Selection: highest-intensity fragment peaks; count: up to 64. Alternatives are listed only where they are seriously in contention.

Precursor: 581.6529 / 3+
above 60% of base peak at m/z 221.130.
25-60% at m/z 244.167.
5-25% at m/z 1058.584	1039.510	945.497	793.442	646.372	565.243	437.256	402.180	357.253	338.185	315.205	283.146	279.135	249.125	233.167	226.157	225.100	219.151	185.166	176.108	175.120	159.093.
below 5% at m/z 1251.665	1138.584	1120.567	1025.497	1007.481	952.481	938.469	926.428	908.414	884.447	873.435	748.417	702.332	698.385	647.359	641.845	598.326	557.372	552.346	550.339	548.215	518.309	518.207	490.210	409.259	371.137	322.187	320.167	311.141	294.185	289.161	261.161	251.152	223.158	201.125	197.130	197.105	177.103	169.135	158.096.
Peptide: TFVISHIGSEDSLLPK, probability 0.99
Chemical formula: C79H127N19O25
Mass error: +6.8 ppm
Explained intensity: 53%
Bonds covered: 9 of 15
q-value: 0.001
Measured neutral mass: 1741.937 Da
Peptide ends: one end was not made by the enzyme
Interpreted peaks:
a2 221.13
y2 244.17
b2 249.13
y9 945.50
internal ISH 338.19
internal SH 225.10
y2-H2O 226.16
y10 1058.58
internal VISH 437.26
y3 357.25
y11 2+ 598.33
y13 2+ 698.39
y12 2+ 641.85
internal SH-CO 197.11
internal HI 251.15
internal IS 201.13
internal HI-CO 223.16
y5 557.37

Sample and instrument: Source organism: Bombyx mori. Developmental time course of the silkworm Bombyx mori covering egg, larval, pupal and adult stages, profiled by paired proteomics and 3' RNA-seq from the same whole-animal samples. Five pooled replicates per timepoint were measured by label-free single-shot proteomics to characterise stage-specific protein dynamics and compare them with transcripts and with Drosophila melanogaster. Conditions of this sample: material: whole animal; time: egg, freshly laid (white); stage: egg. The protease used was trypsin. The mass spectrometer used was Orbitrap Exploris 480, with HCD as the fragmentation method.